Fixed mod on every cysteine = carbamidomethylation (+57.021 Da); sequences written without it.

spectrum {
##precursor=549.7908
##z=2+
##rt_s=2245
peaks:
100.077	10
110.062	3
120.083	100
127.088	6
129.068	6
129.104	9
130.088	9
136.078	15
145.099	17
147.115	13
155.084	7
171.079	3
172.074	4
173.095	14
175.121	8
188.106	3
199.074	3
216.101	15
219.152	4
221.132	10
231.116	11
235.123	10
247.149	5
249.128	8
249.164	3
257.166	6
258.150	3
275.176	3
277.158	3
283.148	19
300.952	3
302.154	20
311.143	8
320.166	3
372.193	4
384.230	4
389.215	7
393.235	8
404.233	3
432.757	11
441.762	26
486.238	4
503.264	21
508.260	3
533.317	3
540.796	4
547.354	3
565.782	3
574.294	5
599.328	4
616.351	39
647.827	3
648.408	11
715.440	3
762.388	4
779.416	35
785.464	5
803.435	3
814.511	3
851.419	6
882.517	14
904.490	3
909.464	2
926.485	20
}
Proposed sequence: ATFYLNNQK (0.99)
Mods: none
Theoretical neutral mass: 1097.5506 Da
Explained intensity: 67%
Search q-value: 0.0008
Precursor neutral mass: 1097.567 Da
Order not shown by the fragments: A1-T2
Peaks accounted for:
m/z 147.12: y1
m/z 275.18: y2
m/z 389.22: y3
m/z 503.26: y4
m/z 616.35: y5
m/z 779.42: y6
m/z 926.49: y7
m/z 173.10: b2
m/z 320.17: b3
m/z 129.10: y1-H2O
m/z 130.09: y1-NH3
m/z 257.17: y2-H2O
m/z 258.15: y2-NH3
m/z 372.19: y3-NH3
m/z 486.24: y4-NH3
m/z 599.33: y5-NH3
m/z 762.39: y6-NH3
m/z 909.46: y7-NH3
m/z 155.08: b2-H2O
m/z 302.15: b3-H2O
m/z 145.10: a2
m/z 221.13: int TF-CO
m/z 231.12: int TF-H2O
m/z 249.13: int TF
m/z 249.16: int YL-CO
m/z 277.16: int YL
m/z 283.15: int FY-CO
m/z 311.14: int FY
m/z 120.08: Imm-F
m/z 136.08: Imm-Y

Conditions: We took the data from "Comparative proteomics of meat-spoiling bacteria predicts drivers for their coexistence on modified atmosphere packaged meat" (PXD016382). Experimental condition: material: bacterial cells; medium: meat simulation medium; time: exponential growth phase. Proteins were subjected to digestion with trypsin. Precursors were fragmented using HCD; instrument: Q Exactive HF-X.